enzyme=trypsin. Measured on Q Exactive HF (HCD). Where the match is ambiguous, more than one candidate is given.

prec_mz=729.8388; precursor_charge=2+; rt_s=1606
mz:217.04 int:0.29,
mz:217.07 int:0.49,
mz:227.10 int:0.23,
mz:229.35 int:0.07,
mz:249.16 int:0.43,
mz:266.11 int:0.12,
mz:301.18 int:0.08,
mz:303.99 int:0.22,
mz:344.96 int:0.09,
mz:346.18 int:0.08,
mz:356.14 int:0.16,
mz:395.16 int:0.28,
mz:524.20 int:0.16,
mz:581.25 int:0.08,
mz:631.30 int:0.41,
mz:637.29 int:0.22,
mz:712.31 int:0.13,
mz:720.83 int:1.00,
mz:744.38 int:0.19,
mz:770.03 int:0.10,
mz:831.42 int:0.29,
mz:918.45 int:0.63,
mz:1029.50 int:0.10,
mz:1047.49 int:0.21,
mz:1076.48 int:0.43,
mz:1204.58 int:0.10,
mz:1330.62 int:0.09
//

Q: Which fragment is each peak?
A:
* 301.18 = y3
* 631.30 = y7
* 744.38 = y8
* 831.42 = y9
* 918.45 = y10
* 1047.49 = y11
* 637.29 = y13²⁺
* 1330.62 = y14
* 266.11 = b3-NH3
* 395.16 = b4-NH3
* 524.20 = b5-NH3
* 720.83 = prec-H2O²⁺
* 227.10 = int PE
* 356.14 = int PEE

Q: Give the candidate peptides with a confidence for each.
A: QGPEESSLGDGTGPK
Confidence: confident
Next best: none found

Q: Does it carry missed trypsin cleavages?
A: It has none.